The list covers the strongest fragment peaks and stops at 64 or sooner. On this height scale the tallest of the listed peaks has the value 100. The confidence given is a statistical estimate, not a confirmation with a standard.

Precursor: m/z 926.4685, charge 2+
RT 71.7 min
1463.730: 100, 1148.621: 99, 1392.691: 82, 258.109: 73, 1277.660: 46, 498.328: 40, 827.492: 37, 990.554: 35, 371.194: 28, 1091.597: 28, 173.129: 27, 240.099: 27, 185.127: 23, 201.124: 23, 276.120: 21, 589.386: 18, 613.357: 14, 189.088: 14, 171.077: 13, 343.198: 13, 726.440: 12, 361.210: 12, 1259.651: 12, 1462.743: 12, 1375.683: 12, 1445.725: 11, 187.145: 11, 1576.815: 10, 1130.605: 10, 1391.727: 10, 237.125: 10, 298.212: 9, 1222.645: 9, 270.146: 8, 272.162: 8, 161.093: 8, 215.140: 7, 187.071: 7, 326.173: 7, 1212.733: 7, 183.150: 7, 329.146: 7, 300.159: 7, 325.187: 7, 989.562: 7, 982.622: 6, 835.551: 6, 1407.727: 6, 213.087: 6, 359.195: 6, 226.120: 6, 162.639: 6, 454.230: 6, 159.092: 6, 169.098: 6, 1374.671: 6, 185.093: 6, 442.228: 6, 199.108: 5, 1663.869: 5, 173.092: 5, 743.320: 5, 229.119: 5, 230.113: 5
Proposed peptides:
* TSSIADEGTYTLDSILR[Label:13C(6)15N(4)]	0.99
Modified residues: a heavy SILAC label on R17
Elemental formula: C72[13C]6H128N16[15N]4O31
Theoretical neutral mass: 1850.9137 Da
Precursor error: +4.7 ppm
Share of listed intensity explained: 77%
From protein: Unconventional myosin-Va (MYO5A, Q9Y4I1)
Species: Homo sapiens
Neutral mass: 1850.922 Da
Residues the ladder does not order: T1-S2, S14-I15
Peak assignments: 161.093 a2 | 171.077 b2-H2O | 173.129 internal SI-CO | 185.127 y1 | 187.071 internal AD | 187.145 internal TL-CO | 189.088 b2 | 201.124 internal SI | 215.140 internal TL | 229.119 internal LD | 258.109 b3-H2O | 272.162 internal SIA | 276.120 b3 | 298.212 y2 | 300.159 internal IAD | 359.195 internal SSIA | 371.194 b4-H2O | 442.228 b5-H2O | 498.328 y4 | 613.357 y5 | 726.440 y6 | 743.320 b8-H2O | 827.492 y7 | 990.554 y8 | 1091.597 y9 | 1130.605 y10-H2O | 1148.621 y10 | 1259.651 y11-H2O | 1277.660 y11 | 1374.671 y12-H2O | 1392.691 y12 | 1445.725 y13-H2O | 1463.730 y13 | 1576.815 y14

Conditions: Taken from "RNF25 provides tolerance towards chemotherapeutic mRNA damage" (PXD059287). The specimen is from Homo sapiens. Recorded for this sample: strain: HAP1; material: cells; dose: 5 µM; time: 4 hours; extract: diGly (ubiquitin remnant) peptide enrichment. Protein cleavage by trypsin. Measured on Q Exactive Plus (HCD).